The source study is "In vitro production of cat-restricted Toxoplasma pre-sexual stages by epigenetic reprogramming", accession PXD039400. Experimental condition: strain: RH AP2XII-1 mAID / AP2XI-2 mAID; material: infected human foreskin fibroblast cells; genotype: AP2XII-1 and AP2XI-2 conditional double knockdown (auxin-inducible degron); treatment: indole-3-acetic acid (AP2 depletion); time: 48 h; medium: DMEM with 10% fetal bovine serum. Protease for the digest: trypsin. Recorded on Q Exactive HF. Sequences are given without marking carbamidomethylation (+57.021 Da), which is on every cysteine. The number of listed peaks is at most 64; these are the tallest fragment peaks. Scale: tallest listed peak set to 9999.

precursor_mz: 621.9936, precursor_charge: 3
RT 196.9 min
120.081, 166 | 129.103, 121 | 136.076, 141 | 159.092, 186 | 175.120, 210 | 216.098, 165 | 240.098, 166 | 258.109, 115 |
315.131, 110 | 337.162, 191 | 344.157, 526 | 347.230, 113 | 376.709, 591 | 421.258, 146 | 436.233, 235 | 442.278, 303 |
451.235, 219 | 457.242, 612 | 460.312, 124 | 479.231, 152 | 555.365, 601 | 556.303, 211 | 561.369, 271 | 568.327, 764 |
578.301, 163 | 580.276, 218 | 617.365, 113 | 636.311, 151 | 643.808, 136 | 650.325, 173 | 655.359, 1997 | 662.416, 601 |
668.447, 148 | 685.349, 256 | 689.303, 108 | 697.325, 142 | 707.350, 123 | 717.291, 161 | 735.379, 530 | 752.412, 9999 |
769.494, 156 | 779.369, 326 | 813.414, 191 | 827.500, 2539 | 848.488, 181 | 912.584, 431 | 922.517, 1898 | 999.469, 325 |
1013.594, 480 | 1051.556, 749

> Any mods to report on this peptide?
No modification to report.

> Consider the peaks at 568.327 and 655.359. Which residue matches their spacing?
The gap equals 87.032 and corresponds to serine (S), which has a residue mass of 87.032.

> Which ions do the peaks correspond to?
175.120,y1 +R
421.258,y3 +FV
568.327,y4 +F
655.359,y5 +S
752.412,y6 +P
376.709,y6 2+
922.517,y8 +GL
1051.556,y9 +E
216.098,b2 +SQ
344.157,b3 +Q
457.242,b4 +I
685.349,b6 +VE
813.414,b7 +Q
999.469,b9 +EG
735.379,y6-NH3
240.098,internal-EQ-H2O
258.109,internal-EQ
315.131,internal-QEG
479.231,internal-PSFF
578.301,internal-PSFFV
120.081,imm F

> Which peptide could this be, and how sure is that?
SQQIVEQEGLPSFFVR (confidence 0.99)

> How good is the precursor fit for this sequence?
Calculated m/z: 621.9915; error: +3.4 ppm.

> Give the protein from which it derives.
Eukaryotic translation initiation factor 3 subunit C (BN1205_013330, A0A0F7UU03, Toxoplasma gondii), residues 105 to 120 (not unique: other genes encoding it, 1).